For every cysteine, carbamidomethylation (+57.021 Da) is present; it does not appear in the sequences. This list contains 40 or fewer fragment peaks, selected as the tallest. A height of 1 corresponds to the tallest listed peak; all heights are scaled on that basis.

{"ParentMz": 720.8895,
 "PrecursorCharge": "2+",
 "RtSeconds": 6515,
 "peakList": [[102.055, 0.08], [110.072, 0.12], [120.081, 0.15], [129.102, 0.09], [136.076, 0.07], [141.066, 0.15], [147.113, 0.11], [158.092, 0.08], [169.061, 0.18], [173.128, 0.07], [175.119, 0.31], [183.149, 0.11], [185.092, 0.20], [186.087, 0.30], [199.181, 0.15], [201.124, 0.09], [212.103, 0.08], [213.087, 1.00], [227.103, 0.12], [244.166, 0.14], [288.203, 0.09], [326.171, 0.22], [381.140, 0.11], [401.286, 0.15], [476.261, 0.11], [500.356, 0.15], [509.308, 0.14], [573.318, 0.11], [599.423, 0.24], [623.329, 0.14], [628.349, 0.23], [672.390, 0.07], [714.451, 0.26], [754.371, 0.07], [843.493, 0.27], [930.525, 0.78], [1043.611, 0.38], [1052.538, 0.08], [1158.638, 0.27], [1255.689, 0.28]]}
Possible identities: {"ANPDLSEDVVLIR": "firm, 99%"}
PTMs: none; Molecular formula: C62H105N17O22; Mass error: +1.7 ppm; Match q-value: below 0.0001; Source protein: AAA+ ATPase domain-containing protein (CHLRE_14g627576v5, A0A2K3CYE9); Location: 1703-1715; Neutral mass: 1439.764 Da
Annotated peaks: y1 175.119, y2 288.203, y3 401.286, y4 500.356, y5 599.423, y6 714.451, y7 843.493, y8 930.525, y9 1043.611, y10 1158.638, y11 1255.689, y11²⁺ 628.349, b2 186.087, b2-NH3 169.061, b4-NH3 381.140, a2 158.092, internal LS-CO 173.128, internal PD-CO 185.092, internal LS 201.124, internal NP 212.103, internal PD 213.087, internal PDL 326.171, imm E 102.055

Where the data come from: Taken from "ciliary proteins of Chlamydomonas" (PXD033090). In terms of species, the sample is from Chlamydomonas reinhardtii. Conditions of this sample: strain: 21gr (CC-1690, mt+); genotype: wild type; material: cilia. The proteins were cleaved with trypsin. The fragmentation method was HCD, and the measurements were made on Q Exactive HF.